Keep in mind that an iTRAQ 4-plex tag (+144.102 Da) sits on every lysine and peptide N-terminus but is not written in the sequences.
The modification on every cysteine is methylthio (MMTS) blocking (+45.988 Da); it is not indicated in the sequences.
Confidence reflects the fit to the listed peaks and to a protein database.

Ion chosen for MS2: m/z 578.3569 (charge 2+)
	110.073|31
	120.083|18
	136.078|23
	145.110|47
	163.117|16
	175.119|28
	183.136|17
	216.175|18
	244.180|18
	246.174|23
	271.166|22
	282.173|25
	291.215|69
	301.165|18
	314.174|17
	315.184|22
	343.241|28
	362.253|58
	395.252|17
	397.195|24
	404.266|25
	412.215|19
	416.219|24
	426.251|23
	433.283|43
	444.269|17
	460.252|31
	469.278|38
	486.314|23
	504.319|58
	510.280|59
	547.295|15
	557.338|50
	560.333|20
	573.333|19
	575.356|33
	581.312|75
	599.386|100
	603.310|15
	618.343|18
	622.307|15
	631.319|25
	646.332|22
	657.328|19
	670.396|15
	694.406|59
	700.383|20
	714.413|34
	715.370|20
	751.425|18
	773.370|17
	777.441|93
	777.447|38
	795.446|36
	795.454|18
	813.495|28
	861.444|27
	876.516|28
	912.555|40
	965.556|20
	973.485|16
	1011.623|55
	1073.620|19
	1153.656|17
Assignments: y1 175.119, y5 599.386, y6 714.413, y7 813.495, y8 912.555, b1 244.180, b2 343.241, b4 557.338, y4-NH3 469.278, tag ion 145.110
Top hit: VVVDIPTLR [high]
Molecular formula: C50[13C]3H94N13[15N]O14
Explained intensity: 21%
Protein match: HAD family hydrolase (DN052_01070, A0A2W1KIW5)
Protein positions: 237-245

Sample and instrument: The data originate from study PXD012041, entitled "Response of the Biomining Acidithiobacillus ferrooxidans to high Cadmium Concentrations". Species sampled: Acidithiobacillus ferrooxidans ATCC 53993. The sample: strain: ATCC 53993; material: cells; itraq mix: control (114), adapted to 100 mM CdSO4 (115), 60 min shock in 75 mM CdSO4 (116). Enzyme used for proteolysis: trypsin. Instrument of acquisition: TripleTOF 5600.